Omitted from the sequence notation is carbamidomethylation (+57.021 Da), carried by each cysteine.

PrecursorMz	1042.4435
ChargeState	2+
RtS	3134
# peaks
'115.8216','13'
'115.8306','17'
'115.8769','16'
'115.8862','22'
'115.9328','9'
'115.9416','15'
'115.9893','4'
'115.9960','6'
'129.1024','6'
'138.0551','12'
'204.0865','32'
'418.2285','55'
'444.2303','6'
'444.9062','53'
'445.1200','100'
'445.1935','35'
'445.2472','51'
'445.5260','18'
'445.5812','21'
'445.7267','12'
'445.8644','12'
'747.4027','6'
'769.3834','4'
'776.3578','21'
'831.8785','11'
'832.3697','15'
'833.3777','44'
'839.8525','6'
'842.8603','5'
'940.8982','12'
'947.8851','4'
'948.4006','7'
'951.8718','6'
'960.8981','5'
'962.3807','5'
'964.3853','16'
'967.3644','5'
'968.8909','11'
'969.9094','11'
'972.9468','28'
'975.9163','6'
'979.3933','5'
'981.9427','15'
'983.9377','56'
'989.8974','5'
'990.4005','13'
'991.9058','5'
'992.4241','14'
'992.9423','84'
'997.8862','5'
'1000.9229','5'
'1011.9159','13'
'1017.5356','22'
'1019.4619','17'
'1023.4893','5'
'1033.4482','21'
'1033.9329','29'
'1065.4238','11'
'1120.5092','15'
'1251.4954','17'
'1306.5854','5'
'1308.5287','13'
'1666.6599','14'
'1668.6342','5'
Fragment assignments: 418.2285 [y4]; 776.3578 [y7 +PCT]; 833.3777 [y8 +G]; 1019.4619 [y9 +W]; 1120.5092 [y10 +T]; 1306.5854 [y11 +W]; 964.3853 [b8]; 1065.4238 [b9 +T]; 1251.4954 [b10 +W]; 1308.5287 [b11 +G]; 1666.6599 [b14 +PCT]; 129.1024 [y1-H2O]; 1033.4482 [precursor-H2O²⁺]; 1033.9329 [precursor-NH3²⁺]
Leading candidate: KGSECSEWTWGPCTPSSK
Reliability: 90%
Calculated monoisotopic mass: 2082.8775 Da; Mass error: -2.4 ppm; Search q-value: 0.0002; Protein match: Midkine (Mdk, Q9R1S9); Protein positions: 30-47; Observed mass: 2082.872 Da

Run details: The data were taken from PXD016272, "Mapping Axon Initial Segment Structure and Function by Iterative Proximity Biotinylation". This sample is of Rattus norvegicus origin. The study maps the proteome of the neuronal axon initial segment by proximity biotinylation in cultured rat hippocampal neurons. BirA* was fused to NF186, Ndel1 or Trim46 to target membrane, cytosolic and microtubule compartments, with a non-targeted mutant (NF186 lacking FIGQY) or a reversed fusion orientation as comparison. Biotinylated proteins were captured on streptavidin and quantified by spectral counts. The digestion used trypsin. Fragmentation technique: HCD.